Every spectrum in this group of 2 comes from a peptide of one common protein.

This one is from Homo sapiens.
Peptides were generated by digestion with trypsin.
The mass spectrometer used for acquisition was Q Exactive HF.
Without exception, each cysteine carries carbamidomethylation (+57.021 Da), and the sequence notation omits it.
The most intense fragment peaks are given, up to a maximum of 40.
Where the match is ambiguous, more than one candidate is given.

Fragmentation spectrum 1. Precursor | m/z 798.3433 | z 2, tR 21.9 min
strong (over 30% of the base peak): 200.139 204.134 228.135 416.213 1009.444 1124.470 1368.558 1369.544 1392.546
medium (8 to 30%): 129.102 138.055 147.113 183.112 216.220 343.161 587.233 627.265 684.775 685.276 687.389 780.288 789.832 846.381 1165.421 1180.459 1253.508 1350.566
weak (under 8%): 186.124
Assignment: NLDEN[+0.9840]YCRNPDGK
Confidence: very high
Other possibilities: nothing close
Assignments:
200.14 a2
204.13 y2
1368.56 y11
1392.55 b11
228.14 b2
416.21 y4
1009.44 y8
1124.47 y9
627.27 y10(2+)
1180.46 b9
1253.51 y10
789.83 precursor-NH3(2+)
846.38 y7
129.10 y1-H2O
147.11 y1
343.16 b3
685.28 y11(2+) 13C
684.78 y11(2+)
587.23 b5
186.12 y2-H2O

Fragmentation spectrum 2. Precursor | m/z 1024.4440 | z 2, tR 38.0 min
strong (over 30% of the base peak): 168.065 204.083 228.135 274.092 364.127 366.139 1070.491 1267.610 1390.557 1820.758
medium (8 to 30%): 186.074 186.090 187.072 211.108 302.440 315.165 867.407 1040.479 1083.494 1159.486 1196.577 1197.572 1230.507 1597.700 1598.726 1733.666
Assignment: VQSTELCAGHLAGGTDSCQG
Confidence: very high
Other possibilities: nothing close
Assignments:
228.14 b2
1267.61 b12
364.13 y3
1390.56 y14
1820.76 y18
187.07 y2-NH3
1197.57 b11 13C
211.11 b2-NH3
1159.49 y12
1196.58 b11
1230.51 y13
1083.49 b10
315.17 b3

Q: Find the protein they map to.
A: Plasminogen (PLG, P00747).

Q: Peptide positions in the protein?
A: NLDENYCRNPDGK (318-330), VQSTELCAGHLAGGTDSCQG (739-758).

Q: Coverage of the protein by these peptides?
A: That is 33 of 810 residues, so 4%.